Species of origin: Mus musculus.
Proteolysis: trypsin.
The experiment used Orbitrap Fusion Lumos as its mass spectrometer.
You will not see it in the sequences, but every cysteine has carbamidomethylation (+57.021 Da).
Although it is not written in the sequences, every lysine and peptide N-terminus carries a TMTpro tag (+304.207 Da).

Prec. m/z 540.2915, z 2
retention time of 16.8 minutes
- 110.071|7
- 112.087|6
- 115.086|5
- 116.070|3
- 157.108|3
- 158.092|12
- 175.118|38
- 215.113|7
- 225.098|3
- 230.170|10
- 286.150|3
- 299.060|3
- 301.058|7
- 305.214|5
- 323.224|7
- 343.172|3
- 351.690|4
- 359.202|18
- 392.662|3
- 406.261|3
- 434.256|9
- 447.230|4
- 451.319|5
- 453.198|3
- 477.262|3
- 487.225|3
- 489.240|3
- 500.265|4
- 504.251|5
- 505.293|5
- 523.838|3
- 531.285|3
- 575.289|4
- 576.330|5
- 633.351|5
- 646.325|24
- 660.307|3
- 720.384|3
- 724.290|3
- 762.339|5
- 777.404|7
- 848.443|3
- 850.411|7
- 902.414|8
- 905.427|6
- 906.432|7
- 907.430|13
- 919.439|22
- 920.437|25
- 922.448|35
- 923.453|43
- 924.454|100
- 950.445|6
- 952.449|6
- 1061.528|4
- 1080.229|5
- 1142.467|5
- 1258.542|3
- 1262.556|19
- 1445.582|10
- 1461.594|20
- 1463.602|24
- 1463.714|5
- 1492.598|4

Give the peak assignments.
* 175.118 = y1
* 447.230 = y5
* 504.251 = y6
* 575.289 = y7
* 646.325 = y8
* 434.256 = b1
* 505.293 = b2
* 576.330 = b3
* 633.351 = b4
* 720.384 = b5
* 777.404 = b6
* 848.443 = b7
* 157.108 = y1-H2O
* 158.092 = y1-NH3
* 215.113 = y2-NH3
* 286.150 = y3-NH3
* 343.172 = y4-NH3
* 487.225 = y6-NH3
* 406.261 = a1
* 531.285 = p-H2O++
* 112.087 = immonium R-NH3
* 305.214 = cleaved tag

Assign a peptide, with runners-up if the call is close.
{"EAAGSGAGR": "99%"}

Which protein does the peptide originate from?
Solute carrier family 22 member 23 (Slc22a23, Q3UHH2), residues 8 to 16.

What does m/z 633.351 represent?
Peak m/z 633.351 -> b4: the first 4 residues (EAAG), charge 1+.